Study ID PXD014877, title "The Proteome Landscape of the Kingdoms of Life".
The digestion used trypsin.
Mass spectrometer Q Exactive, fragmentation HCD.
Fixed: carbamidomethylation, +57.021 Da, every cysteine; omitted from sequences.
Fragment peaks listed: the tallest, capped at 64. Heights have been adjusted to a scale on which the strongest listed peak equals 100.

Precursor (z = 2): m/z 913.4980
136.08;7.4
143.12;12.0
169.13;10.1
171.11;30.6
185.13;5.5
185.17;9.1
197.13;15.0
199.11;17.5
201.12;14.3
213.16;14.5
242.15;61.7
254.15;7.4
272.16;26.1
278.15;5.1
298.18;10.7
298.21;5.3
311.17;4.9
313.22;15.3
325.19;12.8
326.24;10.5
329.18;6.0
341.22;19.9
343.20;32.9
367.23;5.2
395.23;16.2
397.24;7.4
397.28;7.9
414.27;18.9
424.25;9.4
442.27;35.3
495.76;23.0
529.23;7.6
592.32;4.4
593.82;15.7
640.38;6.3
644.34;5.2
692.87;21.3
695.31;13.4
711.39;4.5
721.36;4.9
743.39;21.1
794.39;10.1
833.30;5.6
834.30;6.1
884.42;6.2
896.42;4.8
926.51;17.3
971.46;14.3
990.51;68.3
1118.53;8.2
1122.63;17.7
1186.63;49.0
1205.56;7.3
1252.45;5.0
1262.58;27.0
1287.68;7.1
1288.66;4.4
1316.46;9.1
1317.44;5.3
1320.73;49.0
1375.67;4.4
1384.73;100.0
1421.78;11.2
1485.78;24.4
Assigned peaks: {"695.31": "y6", "794.39": "y7 +V", "990.51": "y9 +PV", "495.76": "y9(2+)", "1186.63": "y11 +PV", "593.82": "y11(2+)", "1287.68": "y12 +T", "644.34": "y12(2+)", "1384.73": "y13 +P", "692.87": "y13(2+)", "1485.78": "y14 +T", "743.39": "y14(2+)", "171.11": "b2 +GL", "242.15": "b3 +A", "341.22": "b4 +V", "442.27": "b5 +T", "926.51": "y9-64", "1122.63": "y11-64", "1320.73": "y13-64", "1421.78": "y14-64", "711.39": "y14-64(2+)", "424.25": "b5-18", "143.12": "a2", "313.22": "a4", "414.27": "a5", "169.13": "internal PV-28", "185.13": "internal LA", "197.13": "internal PV", "199.11": "internal TP", "201.12": "internal VT", "254.15": "internal AVT-18", "272.16": "internal AVT", "298.18": "internal VTP", "343.20": "internal VVGS", "395.23": "internal PTPV"}
ID: GLAVTPTPVPVVGSQM(ox)TR (prob. 99%)
Elemental formula: C79H136N22O25S; Explained intensity: 78%; Backbone bonds with an ion: 9 of 17; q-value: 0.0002; Peptide ends: one end was not made by the enzyme